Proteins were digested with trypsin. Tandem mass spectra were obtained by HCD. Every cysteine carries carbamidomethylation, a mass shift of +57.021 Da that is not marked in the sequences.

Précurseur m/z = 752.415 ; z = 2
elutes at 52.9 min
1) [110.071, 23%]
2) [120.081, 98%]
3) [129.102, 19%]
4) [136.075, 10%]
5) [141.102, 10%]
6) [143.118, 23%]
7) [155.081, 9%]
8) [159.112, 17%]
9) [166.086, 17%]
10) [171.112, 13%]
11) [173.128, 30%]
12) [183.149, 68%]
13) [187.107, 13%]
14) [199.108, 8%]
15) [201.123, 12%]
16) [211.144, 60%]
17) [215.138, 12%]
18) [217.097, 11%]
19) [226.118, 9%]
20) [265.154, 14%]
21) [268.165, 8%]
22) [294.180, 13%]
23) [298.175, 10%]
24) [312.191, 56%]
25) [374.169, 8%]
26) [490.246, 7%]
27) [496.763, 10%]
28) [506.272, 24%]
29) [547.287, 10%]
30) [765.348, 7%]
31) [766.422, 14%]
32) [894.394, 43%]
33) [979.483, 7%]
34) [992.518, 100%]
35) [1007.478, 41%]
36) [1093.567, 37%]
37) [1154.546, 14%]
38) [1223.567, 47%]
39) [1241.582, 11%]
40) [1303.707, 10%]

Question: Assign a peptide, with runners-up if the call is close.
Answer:
  SLPITPEFIPSFR	99%

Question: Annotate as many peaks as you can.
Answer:
- 506.272: y(4)
- 766.422: y(6)
- 992.518: y(8)
- 496.763: y(8)^2
- 1093.567: y(9)
- 547.287: y(9)^2
- 1303.707: y(11)
- 201.123: b(2)
- 298.175: b(3)
- 173.128: a(2)
- 294.180: int. PIT-H2O
- 312.191: int. PIT
- 374.169: int. PEF
- 120.081: immonium F

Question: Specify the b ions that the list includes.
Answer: b2 and b3.

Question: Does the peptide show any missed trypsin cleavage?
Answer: It has none.

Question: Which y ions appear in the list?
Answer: y4, y6, y8, y9 and y11.

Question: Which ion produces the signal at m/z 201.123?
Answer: m/z 201.123, ion b(2), the first 2 residues (SL), charge 1+.